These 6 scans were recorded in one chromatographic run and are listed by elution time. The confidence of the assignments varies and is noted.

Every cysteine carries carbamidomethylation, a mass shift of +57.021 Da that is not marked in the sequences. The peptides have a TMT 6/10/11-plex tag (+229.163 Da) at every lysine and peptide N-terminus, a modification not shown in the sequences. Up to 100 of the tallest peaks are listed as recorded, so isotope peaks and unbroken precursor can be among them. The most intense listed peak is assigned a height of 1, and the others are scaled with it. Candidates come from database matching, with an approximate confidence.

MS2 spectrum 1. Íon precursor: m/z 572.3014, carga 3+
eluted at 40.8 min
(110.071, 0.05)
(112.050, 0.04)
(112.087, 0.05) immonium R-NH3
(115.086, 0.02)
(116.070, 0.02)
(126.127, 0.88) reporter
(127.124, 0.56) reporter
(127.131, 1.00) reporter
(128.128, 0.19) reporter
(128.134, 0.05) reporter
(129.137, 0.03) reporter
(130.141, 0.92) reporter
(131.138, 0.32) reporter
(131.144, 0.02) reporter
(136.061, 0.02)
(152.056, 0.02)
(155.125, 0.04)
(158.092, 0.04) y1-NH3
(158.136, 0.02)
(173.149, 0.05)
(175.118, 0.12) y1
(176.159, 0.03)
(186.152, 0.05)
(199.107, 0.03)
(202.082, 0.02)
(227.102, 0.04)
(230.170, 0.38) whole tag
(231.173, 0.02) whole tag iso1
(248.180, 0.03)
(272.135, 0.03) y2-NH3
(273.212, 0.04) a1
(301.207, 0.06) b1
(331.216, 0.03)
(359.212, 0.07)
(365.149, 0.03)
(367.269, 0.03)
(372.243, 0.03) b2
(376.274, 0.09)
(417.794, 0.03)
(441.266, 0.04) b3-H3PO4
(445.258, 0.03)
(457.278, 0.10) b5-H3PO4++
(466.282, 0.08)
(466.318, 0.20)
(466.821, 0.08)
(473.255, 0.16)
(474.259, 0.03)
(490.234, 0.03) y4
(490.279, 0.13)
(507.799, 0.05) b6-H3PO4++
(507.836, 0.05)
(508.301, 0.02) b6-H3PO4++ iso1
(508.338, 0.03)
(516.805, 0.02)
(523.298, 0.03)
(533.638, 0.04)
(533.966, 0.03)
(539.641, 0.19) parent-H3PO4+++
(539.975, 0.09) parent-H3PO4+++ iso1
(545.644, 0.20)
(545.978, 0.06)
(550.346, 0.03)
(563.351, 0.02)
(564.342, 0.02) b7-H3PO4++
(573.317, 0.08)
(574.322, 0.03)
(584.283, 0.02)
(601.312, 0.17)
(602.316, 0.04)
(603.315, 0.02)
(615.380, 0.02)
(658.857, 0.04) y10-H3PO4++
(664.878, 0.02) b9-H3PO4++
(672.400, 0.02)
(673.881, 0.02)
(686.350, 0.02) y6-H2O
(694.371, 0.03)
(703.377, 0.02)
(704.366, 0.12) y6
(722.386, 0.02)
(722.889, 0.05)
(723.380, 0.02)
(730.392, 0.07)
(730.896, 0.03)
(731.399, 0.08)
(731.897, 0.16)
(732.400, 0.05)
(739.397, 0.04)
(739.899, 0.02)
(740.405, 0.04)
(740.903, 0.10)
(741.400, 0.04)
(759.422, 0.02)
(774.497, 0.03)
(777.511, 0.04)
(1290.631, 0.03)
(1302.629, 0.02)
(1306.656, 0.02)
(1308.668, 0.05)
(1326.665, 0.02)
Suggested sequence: AAS[Phospho]KDTISNNR
Estimated confidence: almost certain, 99%
Not ruled out: none close
Chemical formula: C62[13C]8H122N19[15N]2O26P

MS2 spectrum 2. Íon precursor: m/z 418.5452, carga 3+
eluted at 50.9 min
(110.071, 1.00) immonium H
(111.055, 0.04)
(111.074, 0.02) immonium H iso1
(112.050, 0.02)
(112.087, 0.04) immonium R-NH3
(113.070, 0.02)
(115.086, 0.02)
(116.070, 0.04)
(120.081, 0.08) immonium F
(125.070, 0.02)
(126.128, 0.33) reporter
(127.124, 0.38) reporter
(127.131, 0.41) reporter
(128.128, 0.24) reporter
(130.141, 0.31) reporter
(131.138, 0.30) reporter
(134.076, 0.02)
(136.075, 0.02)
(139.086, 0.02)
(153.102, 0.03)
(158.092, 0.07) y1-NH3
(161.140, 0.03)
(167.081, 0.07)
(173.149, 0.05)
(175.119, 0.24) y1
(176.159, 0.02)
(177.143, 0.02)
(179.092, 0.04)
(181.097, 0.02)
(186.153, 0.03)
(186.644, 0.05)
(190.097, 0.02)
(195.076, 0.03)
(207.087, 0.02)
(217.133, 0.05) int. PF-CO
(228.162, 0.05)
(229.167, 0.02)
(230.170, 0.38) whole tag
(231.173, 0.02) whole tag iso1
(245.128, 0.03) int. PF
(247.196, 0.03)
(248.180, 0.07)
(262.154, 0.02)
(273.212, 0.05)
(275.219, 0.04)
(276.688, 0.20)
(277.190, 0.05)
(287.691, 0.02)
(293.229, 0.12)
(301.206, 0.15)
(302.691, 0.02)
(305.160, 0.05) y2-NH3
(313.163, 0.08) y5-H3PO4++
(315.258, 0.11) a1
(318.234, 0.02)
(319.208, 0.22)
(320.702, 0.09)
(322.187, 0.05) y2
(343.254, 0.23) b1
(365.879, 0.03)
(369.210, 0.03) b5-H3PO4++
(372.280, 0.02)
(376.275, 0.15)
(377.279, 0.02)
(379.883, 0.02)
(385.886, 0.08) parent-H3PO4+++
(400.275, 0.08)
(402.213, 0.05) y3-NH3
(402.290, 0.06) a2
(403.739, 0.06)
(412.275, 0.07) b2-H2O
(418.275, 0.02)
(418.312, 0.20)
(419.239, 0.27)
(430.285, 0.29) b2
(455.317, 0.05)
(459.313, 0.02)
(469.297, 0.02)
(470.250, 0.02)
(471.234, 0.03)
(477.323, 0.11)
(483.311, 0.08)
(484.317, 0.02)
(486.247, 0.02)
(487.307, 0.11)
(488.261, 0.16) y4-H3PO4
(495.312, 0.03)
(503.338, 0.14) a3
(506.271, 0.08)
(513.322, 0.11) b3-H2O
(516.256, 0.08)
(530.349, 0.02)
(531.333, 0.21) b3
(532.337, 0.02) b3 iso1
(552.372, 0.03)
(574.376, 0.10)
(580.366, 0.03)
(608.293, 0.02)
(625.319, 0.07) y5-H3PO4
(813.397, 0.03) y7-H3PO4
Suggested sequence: LSTHS[Phospho]PFR
Estimated confidence: almost certain, 99%
Not ruled out: none close
Chemical formula: C50[13C]4H86N14[15N]O17P

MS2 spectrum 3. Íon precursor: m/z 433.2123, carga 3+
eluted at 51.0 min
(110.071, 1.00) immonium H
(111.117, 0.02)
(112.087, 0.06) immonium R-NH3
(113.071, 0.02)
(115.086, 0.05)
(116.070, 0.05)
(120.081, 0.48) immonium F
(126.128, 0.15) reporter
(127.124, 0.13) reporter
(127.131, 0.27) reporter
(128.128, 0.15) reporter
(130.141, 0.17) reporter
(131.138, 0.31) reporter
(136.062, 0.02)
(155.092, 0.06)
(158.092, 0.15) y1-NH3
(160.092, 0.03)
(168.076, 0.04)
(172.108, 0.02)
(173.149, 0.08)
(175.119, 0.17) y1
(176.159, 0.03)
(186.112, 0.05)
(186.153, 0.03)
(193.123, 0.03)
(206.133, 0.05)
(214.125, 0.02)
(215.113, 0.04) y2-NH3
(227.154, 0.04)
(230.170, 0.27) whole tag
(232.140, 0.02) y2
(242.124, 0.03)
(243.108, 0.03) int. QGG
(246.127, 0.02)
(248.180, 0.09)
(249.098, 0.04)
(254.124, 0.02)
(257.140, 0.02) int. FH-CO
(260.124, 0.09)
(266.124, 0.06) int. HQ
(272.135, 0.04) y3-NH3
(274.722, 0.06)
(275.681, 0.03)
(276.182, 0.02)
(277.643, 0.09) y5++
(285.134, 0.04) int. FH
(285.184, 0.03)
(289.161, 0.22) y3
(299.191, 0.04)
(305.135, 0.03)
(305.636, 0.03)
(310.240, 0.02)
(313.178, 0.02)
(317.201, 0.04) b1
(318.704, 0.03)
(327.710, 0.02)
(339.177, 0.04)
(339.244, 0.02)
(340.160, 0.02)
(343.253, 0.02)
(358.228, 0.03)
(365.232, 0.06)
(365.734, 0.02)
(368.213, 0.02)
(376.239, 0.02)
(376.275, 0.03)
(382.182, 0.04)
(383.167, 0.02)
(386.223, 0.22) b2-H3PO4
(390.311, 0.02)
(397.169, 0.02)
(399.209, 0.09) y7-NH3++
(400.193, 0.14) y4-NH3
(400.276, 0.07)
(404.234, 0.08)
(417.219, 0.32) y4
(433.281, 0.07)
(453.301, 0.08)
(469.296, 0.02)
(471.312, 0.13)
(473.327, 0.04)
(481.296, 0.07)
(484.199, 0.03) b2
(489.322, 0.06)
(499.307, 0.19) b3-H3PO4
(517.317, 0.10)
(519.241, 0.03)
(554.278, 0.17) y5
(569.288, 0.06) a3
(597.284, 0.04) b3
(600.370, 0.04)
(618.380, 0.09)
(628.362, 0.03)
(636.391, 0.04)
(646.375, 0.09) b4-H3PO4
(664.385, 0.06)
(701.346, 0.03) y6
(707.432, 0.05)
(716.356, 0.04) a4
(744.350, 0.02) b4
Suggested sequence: SS[Phospho]LFHQGGR
Estimated confidence: about even, 50%
Not ruled out: S[Phospho]SLFHQGGR - about even, 45%
Too few site-determining ions to place the modification firmly.

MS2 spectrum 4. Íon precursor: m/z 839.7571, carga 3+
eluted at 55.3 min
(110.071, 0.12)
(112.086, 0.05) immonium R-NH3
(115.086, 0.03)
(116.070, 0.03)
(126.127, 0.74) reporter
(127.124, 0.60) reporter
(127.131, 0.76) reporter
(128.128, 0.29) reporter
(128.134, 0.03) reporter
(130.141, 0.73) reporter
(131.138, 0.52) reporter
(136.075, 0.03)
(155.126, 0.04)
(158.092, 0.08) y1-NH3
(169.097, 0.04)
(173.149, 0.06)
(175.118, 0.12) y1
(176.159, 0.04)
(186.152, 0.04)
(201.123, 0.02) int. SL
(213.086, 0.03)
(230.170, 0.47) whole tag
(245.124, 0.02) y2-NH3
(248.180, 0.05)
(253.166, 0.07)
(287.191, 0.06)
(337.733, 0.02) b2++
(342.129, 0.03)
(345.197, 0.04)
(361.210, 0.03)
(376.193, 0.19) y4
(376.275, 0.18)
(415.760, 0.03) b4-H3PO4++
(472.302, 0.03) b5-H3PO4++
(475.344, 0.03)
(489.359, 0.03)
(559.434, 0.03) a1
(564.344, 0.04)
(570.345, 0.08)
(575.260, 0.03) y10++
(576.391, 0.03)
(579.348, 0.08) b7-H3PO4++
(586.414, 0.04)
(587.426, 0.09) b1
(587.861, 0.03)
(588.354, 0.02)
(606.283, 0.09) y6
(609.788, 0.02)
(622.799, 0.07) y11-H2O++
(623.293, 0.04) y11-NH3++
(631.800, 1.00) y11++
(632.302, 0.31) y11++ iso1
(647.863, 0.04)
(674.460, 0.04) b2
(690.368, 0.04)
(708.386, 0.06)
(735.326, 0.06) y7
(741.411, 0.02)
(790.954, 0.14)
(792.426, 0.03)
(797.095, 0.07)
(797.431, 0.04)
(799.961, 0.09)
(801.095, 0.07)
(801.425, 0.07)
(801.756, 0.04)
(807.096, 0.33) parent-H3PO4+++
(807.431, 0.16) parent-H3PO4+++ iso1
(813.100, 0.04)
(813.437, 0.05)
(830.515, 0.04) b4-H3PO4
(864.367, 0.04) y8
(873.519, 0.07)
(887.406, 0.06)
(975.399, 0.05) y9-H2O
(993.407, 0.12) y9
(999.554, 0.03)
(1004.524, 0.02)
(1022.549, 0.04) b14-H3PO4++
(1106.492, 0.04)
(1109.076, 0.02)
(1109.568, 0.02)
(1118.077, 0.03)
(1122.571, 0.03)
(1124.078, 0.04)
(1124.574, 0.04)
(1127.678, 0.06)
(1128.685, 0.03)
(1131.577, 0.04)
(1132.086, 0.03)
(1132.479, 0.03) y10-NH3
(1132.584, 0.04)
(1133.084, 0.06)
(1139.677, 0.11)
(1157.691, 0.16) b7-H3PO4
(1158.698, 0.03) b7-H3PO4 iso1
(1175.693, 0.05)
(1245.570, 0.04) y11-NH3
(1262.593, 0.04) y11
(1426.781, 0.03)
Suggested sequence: KSS[Phospho]SLVDIREEETEGGSR
Estimated confidence: about even, 55%
Not ruled out: KSSS[Phospho]LVDIREEETEGGSR - about even, 45%
Too few site-determining ions to place the modification firmly.

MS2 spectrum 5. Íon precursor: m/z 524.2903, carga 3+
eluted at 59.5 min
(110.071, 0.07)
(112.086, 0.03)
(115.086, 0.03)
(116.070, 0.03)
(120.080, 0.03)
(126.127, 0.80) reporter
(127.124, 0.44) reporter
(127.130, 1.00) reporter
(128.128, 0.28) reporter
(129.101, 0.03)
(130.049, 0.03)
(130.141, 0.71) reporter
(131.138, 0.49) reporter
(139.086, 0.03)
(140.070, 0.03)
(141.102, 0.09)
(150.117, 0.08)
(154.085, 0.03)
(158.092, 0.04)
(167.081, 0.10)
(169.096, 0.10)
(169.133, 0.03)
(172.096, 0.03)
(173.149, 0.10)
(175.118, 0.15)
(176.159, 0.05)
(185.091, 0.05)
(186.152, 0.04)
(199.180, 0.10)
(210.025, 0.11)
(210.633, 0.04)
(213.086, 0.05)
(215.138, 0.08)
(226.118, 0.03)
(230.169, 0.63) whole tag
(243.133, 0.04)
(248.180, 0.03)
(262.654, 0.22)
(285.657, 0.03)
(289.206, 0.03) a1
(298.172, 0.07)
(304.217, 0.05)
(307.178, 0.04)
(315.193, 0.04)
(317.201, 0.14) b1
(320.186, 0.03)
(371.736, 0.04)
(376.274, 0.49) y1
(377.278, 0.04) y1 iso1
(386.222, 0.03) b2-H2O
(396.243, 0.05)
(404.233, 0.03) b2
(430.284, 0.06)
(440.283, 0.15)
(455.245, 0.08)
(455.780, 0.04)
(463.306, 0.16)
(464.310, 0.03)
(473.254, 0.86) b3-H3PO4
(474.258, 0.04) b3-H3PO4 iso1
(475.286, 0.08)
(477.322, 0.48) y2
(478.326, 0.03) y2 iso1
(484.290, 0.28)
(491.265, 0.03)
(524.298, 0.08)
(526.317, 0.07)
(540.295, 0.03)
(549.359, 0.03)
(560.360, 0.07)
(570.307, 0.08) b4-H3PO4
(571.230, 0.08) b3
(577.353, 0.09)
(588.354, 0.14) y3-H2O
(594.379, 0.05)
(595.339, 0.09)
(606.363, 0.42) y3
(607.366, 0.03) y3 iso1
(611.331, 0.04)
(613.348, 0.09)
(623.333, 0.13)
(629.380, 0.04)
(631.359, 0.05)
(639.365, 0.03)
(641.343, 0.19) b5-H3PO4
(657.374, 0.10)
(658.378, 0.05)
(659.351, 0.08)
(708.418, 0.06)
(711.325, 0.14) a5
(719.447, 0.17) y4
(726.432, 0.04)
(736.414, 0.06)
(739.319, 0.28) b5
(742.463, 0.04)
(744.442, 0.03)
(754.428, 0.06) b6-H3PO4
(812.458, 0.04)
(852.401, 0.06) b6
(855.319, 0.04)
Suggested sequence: SSS[Phospho]PALIETK
Estimated confidence: highly likely, 95%
Not ruled out: none close
Chemical formula: C60[13C]8H118N13[15N]2O24P

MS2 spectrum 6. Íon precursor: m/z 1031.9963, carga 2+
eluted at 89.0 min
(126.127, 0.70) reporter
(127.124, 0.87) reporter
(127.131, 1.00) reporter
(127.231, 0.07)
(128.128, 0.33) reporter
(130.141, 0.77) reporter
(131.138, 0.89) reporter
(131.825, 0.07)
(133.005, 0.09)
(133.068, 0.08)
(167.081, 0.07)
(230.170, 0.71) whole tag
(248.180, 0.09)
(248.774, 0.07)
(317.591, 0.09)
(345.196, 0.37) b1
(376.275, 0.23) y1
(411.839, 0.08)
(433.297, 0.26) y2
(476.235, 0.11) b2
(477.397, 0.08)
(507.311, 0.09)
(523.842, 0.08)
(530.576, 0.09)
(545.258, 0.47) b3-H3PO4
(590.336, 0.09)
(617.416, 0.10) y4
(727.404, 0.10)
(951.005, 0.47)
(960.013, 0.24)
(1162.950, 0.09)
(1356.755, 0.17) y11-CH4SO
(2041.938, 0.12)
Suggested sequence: DMS[Phospho]PLSETEM[Oxidation]ALGK
Estimated confidence: highly likely, 90%
Not ruled out: none close
Chemical formula: C78[13C]8H146N17[15N]2O32PS2

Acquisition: Organism(s): Homo sapiens. Proteins were digested with trypsin. The mass spectrometer used for acquisition was Q Exactive.